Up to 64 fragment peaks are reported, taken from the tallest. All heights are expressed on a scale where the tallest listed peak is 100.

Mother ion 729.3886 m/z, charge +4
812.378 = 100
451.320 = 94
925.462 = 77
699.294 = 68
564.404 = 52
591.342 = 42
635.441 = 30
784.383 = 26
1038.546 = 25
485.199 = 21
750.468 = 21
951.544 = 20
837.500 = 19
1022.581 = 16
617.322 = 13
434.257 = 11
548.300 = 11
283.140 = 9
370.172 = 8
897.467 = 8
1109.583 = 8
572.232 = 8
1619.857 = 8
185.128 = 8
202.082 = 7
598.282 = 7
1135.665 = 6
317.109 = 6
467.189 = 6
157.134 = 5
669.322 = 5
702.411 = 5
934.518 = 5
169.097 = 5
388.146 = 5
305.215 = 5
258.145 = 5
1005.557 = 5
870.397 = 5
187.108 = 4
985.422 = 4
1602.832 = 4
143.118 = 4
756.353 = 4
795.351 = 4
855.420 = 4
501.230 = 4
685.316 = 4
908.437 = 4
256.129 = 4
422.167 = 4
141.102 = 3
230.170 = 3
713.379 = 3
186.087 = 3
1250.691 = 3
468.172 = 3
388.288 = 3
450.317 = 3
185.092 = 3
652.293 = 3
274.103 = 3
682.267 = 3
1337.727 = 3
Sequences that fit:
* [+304.2071]-ENC[+47.9847]LILAVSPANSDLANSDALK[+304.2071] (strong)
Modified residues: a TMTpro tag on the N-terminus, trioxidation on C3 and a TMTpro tag on K22 | Molecular formula: C111[13C]14H210N28[15N]4O44S | Calculated mass: 2913.5250 Da | Intensity explained: 85% | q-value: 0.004 | Source protein: Dynamin-1 (Dnm1, P21575) | Protein positions: 167-188 | Organism: Rattus norvegicus | Observed mass: 2913.525 Da | Order not fixed by the main ion series: V8-S9, P10-N12
Identified fragments:
- 812.378: b4
- 451.320: y1
- 925.462: b5
- 699.294: b3
- 564.404: y2
- 635.441: y3
- 784.383: a4
- 1038.546: b6
- 485.199: int PANSD
- 750.468: y4
- 951.544: y6
- 837.500: y5
- 1022.581: y7
- 434.257: b1
- 548.300: b2
- 283.140: int PAN
- 370.172: int SPAN
- 897.467: a5
- 1109.583: b7
- 1619.857: y13
- 185.128: int LA
- 202.082: int NS
- 598.282: int PANSDL
- 1135.665: y8
- 317.109: int NSD
- 157.134: int LA-CO
- 934.518: y6-NH3
- 169.097: int PA
- 388.146: int ANSD
- 305.215: tag ion
- 258.145: int AVS
- 1005.557: y7-NH3
- 187.108: int VS
- 1602.832: y13-NH3
- 795.351: b4-NH3
- 908.437: b5-NH3
- 256.129: int SPA
- 141.102: int PA-CO
- 186.087: int AN
- 1250.691: y9
- 185.092: int SP
- 274.103: int SDA
- 682.267: b3-NH3
- 1337.727: y10

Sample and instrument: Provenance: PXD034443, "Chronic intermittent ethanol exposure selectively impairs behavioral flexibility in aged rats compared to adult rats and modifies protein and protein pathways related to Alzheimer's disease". Sample from Rattus norvegicus. Recorded for this sample: material: hippocampus; time: aged (70 weeks old at start); tmt mix: ethanol gavage and water gavage rats; fraction: 22. Protease: trypsin. Data were collected on Q Exactive HF.